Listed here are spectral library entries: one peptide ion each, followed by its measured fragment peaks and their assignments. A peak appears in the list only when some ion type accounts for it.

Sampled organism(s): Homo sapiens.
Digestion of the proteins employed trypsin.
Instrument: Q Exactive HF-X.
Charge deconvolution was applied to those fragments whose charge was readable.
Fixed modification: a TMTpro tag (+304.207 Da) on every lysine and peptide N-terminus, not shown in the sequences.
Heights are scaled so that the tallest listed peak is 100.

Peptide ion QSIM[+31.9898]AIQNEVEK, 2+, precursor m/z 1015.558
305.214	36	cleaved tag
364.154	7	SIM[+31.9898] internal
405.279	14	a_1
433.273	71	b_1
435.191	9	SIM[+31.9898]A internal
451.320	81	y_1
492.311	6	a_2
502.295	6	b_2-18
520.306	40	b_2
562.353	8	y_2-18
580.363	56	y_2
605.396	15	a_3
615.380	7	b_3-18
679.432	34	y_3
790.463	6	y_4-18
796.421	72	b_4
808.475	17	y_4
839.460	24	a_5
867.458	87	b_5
922.518	31	y_5
952.546	17	a_6
980.542	70	b_6
1032.567	7	y_6-18
1033.551	16	y_6-17
1050.577	32	y_6
1080.604	5	a_7
1108.600	31	b_7
1163.660	14	y_7
1222.643	21	b_8
1234.700	12	y_8
1323.693	6	a_9
1351.687	36	b_9
1397.728	16	y_9
1450.757	18	b_10
1510.808	8	y_10
1579.802	19	b_11
1597.844	14	y_11
2030.109	100	p
Confidence: very likely